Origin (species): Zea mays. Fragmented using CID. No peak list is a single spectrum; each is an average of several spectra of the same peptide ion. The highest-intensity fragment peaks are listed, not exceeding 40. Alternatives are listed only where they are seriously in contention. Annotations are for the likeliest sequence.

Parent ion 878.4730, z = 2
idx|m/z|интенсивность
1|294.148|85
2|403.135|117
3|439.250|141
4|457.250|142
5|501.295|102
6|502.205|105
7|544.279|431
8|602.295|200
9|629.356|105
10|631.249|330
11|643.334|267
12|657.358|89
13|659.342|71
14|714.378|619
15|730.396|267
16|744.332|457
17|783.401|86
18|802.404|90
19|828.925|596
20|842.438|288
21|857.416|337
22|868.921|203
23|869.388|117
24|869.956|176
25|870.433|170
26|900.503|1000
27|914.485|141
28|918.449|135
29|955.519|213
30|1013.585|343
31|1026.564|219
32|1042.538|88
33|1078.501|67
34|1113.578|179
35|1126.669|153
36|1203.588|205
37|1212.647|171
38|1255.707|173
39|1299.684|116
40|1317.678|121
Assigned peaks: {"b4+": 439.250, "y4+": 457.250, "y5+": 544.279, "b6+": 643.334, "y6+": 657.358, "y13++": 659.342, "y7+": 714.378, "b8-H2O+": 783.401, "y16++": 828.925, "y8+": 842.438, "p-NH3++": 869.956, "b9+": 914.485, "y9+": 955.519, "y10+": 1026.564, "b10+": 1042.538, "y11+": 1113.578, "b12+": 1212.647, "b13+": 1299.684, "y13+": 1317.678}
Leading candidate: VPLEGFSALQGISGPQR [confident, 99%]
Modifications: none
Formula: C78H126N22O24
Intensity explained: 47%
Order not fixed by the main ion series: P2-E4, G5-F6, G14-R17